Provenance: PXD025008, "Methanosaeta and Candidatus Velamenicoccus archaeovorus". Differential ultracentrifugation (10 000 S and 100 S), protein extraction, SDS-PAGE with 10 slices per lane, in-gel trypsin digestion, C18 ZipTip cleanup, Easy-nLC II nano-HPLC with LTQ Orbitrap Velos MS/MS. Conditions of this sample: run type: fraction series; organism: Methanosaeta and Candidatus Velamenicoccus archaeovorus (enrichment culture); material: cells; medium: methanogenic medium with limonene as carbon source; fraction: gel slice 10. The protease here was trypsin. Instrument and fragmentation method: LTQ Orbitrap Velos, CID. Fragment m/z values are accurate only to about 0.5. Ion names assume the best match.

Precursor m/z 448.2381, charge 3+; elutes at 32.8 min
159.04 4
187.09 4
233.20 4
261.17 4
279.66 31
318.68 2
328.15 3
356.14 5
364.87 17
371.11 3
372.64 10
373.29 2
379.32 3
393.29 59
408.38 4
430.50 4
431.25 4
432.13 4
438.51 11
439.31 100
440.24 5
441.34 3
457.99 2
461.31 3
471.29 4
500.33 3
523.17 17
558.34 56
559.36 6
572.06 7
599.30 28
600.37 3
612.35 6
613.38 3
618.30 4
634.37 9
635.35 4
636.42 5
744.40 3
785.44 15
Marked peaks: 393.29: b6^2 | 558.34: y5 | 279.66: y5^2 | 599.30: b5 or b10^2 | 785.44: b6 | 372.64: y6^2 | 559.36: y5 13C | 159.04: immonium W | 371.11: b3 | 461.31: y4 | 744.40: y6 | 500.33: b4
Peptide matches:
  KIEEVWPDAQK [confident, 99%]
Monoisotopic mass: 1341.6929 Da
Intensity explained: 48%
Measured neutral mass: 1341.692 Da
Order not shown by the fragments: K1-E3, D8-K11